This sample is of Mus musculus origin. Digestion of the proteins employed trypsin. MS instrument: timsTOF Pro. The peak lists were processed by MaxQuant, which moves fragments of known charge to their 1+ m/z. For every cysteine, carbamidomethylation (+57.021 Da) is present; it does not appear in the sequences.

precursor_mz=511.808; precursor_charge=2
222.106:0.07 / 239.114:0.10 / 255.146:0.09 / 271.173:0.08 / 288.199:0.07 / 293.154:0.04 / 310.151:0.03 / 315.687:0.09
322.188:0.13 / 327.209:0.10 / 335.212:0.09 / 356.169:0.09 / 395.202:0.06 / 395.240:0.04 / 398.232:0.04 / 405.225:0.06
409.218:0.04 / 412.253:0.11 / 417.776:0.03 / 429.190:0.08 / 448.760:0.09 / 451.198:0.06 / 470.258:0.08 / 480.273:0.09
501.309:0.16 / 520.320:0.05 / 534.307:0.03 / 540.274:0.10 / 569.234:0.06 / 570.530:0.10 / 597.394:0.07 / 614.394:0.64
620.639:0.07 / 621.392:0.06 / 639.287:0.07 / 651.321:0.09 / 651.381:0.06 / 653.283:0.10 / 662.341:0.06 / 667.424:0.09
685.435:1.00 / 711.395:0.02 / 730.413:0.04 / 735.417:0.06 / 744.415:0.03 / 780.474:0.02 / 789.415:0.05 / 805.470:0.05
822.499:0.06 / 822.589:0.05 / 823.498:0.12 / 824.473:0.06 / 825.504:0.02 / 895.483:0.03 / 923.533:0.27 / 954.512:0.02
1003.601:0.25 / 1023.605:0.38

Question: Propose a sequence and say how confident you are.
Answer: VTHALVNIR (secure, 99%)

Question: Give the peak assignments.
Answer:
685.435 → y6
614.394 → y5
923.533 → y8
501.309 → y4
322.188 → int HAL
271.173 → y2-NH3
288.199 → y2
822.499 → y7
735.417 → b7
805.470 → y7-NH3
409.218 → b4
310.151 → int THA

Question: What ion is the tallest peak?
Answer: The m/z 685.435 peak is y6, meaning the last 6 residues (ALVNIR), charge 1+.

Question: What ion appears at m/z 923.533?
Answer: The annotation at m/z 923.533 is y8, which stands for the last 8 residues (THALVNIR), charge 1+.

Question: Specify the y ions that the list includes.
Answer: y2, y4, y5, y6, y7 and y8.

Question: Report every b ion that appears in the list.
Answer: b4 and b7.